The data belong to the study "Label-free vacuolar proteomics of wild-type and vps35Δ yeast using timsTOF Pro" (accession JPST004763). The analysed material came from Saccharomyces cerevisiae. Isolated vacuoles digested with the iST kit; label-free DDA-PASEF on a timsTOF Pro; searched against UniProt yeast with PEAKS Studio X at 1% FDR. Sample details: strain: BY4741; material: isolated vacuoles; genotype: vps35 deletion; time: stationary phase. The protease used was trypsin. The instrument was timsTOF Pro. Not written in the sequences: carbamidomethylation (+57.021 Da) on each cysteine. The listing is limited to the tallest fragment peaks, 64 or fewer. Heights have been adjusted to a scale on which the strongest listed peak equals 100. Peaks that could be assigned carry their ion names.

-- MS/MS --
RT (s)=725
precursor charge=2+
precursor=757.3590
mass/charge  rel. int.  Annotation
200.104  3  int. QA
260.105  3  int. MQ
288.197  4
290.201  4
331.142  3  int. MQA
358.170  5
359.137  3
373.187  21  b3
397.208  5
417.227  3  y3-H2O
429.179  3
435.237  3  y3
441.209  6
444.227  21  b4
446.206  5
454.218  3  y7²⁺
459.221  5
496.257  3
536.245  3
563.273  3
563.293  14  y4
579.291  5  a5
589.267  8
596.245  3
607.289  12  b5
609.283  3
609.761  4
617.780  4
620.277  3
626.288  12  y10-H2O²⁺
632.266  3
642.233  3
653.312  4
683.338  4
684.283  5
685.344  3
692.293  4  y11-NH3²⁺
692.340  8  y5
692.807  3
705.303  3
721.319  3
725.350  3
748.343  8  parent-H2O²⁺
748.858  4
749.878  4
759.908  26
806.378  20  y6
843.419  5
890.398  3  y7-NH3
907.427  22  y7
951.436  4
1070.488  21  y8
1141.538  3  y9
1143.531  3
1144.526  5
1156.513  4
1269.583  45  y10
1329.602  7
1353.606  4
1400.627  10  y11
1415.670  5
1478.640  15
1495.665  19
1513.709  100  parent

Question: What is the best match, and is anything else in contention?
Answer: LMQAYTNEQM[Oxidation]LR
Certainty: 99%
Not ruled out: none close

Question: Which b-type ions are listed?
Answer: b3, b4 and b5.

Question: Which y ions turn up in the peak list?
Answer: y3, y4, y5, y6, y7, y8, y9, y10 and y11.

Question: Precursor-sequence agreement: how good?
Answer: The calculated m/z comes out at 757.3605, for an error of -2.0 ppm.

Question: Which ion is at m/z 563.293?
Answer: m/z 563.293, ion y4, the last 4 residues (QMLR), charge 1+.